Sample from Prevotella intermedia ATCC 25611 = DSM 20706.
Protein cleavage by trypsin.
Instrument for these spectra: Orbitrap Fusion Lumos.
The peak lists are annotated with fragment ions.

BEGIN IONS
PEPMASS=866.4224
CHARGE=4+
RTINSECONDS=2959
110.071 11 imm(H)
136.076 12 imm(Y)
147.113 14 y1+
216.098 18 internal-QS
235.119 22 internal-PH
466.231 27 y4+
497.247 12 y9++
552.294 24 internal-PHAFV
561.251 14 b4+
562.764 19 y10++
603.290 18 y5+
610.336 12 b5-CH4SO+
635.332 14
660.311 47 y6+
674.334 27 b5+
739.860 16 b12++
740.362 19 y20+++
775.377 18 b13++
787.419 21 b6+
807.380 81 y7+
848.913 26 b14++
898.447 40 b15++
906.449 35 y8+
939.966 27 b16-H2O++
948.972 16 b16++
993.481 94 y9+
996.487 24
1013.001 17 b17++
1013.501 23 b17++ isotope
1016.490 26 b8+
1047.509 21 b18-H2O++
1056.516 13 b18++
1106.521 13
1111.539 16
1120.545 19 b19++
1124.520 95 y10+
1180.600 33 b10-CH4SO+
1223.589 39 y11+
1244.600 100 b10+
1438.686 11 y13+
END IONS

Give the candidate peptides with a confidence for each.
M[+15.9949]LYHLINDIDPHAFVTQSQVMSVFGHGFDK
Match confidence: near certain
Other contenders: none

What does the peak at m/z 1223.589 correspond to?
The ion y11+ gives the peak at m/z 1223.589; it corresponds to the last 11 residues (VMSVFGHGFDK), charge 1+.

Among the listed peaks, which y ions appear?
y1, y4, y5, y6, y7, y8, y9, y10, y11, y13 and y20.

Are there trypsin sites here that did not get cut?
Zero missed sites.